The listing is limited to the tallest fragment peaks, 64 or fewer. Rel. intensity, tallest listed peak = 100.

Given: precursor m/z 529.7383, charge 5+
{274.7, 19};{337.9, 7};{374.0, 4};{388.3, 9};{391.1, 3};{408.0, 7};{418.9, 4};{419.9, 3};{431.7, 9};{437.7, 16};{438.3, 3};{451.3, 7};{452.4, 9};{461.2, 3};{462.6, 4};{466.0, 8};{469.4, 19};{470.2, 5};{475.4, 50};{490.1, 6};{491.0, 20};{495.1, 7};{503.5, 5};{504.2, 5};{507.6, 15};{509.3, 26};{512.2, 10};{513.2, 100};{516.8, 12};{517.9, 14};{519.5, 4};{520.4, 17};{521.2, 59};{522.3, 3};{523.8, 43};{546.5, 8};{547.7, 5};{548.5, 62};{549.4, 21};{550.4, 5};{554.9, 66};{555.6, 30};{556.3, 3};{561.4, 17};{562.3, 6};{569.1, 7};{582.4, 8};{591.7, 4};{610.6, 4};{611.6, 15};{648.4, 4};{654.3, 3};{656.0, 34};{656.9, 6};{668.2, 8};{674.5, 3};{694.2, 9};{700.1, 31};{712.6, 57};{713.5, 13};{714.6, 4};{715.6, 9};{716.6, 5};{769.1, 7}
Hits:
#1 [TMTpro]-VK[TMTpro]TPEM[Oxidation]IIQK[TMTpro]PK[TMTpro]: 99%
Molecular formula: C96[13C]28H214N20[15N]8O30S
Explained intensity: 38%
Residues whose order the peaks leave open: V1-T3, E5-M6
Ion assignments: 451.3 -> y1, 548.5 -> y2, 274.7 -> y2++, 491.0 -> y3++, 554.9 -> y4++, 611.6 -> y5++, 668.2 -> y6++, 469.4 -> b3++, 517.9 -> b4++, 656.0 -> b6++, 712.6 -> b7++, 700.1 -> b10+++, 549.4 -> y2 iso1

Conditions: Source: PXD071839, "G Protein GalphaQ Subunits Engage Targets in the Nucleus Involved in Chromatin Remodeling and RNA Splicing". The analysed material came from Homo sapiens. Protease used: trypsin. Data were collected with CID fragmentation on Orbitrap Fusion. Fragment m/z values are accurate only to about 0.5.